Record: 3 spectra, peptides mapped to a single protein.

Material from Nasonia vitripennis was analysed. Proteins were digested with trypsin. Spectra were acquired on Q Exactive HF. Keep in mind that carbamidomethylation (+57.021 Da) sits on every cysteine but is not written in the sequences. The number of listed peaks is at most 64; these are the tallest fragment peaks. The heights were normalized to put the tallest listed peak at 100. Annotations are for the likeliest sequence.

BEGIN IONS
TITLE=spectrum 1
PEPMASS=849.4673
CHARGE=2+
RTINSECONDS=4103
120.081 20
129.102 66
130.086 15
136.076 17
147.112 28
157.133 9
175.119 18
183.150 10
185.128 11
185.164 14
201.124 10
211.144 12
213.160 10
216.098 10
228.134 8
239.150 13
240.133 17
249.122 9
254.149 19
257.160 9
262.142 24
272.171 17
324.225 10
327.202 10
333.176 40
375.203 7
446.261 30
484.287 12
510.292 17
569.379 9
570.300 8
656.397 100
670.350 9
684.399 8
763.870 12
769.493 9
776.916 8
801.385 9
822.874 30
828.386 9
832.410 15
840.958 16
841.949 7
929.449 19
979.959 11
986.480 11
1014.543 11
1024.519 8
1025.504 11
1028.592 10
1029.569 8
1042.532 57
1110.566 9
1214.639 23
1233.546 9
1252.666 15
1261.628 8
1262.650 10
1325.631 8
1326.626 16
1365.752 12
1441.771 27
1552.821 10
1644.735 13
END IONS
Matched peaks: 147.112 (y1 +K); 262.142 (y2 +D); 333.176 (y3 +A); 446.261 (y4 +L); 656.397 (y6 +PL); 1214.639 (y11); 1441.771 (y14 +GGL); 257.160 (b2 +KQ); 484.287 (b5 +GGL); 670.350 (b7 +GE); 801.385 (b8 +M); 929.449 (b9 +Q); 1042.532 (b10 +I); 570.300 (b11^2 +P); 1252.666 (b12 +L); 1365.752 (b13 +L); 129.102 (y1-H2O); 130.086 (y1-NH3); 239.150 (b2-H2O); 240.133 (b2-NH3); 1024.519 (b10-H2O); 1025.504 (b10-NH3); 1014.543 (a10); 840.958 (precursor-NH3^2); 157.133 (internal LA-CO); 183.150 (internal IP-CO); 185.128 (internal LA); 211.144 (internal IP); 228.134 (internal GGL); 324.225 (internal IPL); 510.292 (internal PLLAD)
Best hit: KQGGLGEMQIPLLADK [0.99]

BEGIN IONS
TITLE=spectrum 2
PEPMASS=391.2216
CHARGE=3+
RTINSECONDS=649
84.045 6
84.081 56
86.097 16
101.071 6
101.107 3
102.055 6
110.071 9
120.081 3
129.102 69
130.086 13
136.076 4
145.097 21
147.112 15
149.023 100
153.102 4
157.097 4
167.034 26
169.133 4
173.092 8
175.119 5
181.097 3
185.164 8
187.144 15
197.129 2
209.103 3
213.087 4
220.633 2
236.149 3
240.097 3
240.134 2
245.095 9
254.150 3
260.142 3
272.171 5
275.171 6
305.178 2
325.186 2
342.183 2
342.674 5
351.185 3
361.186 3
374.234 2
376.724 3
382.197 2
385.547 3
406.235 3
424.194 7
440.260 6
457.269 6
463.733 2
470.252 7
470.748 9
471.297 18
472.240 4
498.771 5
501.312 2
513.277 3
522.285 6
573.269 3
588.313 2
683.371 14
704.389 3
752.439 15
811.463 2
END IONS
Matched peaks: 147.112 (y1 +K); 275.171 (y3 +GA); 374.234 (y4 +V); 471.297 (y5 +P); 236.149 (y5^2); 683.371 (y7 +PD); 342.183 (y7^2); 811.463 (y8 +K); 406.235 (y8^2); 522.285 (y10^2 +TM); 361.186 (b3 +KTM); 181.097 (b3^2); 351.185 (b6^2 +KPD); 513.277 (b10^2); 129.102 (y1-H2O); 130.086 (y1-NH3); 342.674 (b6-NH3^2); 101.107 (a1); 385.547 (precursor-NH3^3); 84.081 (immonium K-NH3)
Best hit: KTMKPDPVGAK [0.99]

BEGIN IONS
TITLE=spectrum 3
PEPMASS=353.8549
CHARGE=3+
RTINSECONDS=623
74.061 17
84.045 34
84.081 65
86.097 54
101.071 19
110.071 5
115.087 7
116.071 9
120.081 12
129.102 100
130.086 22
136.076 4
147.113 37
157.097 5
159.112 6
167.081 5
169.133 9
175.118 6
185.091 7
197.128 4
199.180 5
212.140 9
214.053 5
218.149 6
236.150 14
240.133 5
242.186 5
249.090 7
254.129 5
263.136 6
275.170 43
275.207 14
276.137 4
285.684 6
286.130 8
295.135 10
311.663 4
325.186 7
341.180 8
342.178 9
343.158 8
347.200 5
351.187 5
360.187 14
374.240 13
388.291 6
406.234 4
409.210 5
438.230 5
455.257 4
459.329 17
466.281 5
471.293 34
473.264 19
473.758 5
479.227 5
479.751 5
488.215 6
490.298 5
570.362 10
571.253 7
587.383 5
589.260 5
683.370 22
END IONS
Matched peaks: 147.113 (y1 +K); 74.061 (y1^2); 218.149 (y2 +A); 275.170 (y3 +G); 374.240 (y4 +V); 471.293 (y5 +P); 236.150 (y5^2); 683.370 (y7 +PD); 406.234 (y8^2 +K); 479.751 (y9^2 +M(ox)); 249.090 (b2 +TM(ox)); 589.260 (b5 +KPD); 295.135 (b5^2); 129.102 (y1-H2O); 130.086 (y1-NH3); 185.091 (b2-CH4SO); 571.253 (b5-H2O); 286.130 (b5-H2O^2); 325.186 (internal PVGA); 341.180 (internal KPD); 409.210 (internal PDPV); 488.215 (internal M(ox)KPD); 84.081 (immonium K-NH3)
Best hit: TM(ox)KPDPVGAK [0.99]
Probably co-isolated: KGSSLQAIKK [z=3] - 275.207 (y2); 360.187 (b4); 388.291 (y3); 459.329 (y4); 587.383 (y5)

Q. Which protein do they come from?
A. thioredoxin-dependent peroxiredoxin (100116729, A0A7M7LLE0).

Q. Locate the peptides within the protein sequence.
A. KQGGLGEMQIPLLADK (90-105), KTMKPDPVGAK (179-189), TMKPDPVGAK (180-189).

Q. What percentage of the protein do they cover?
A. Residue count: 27 covered of 195 total (14%).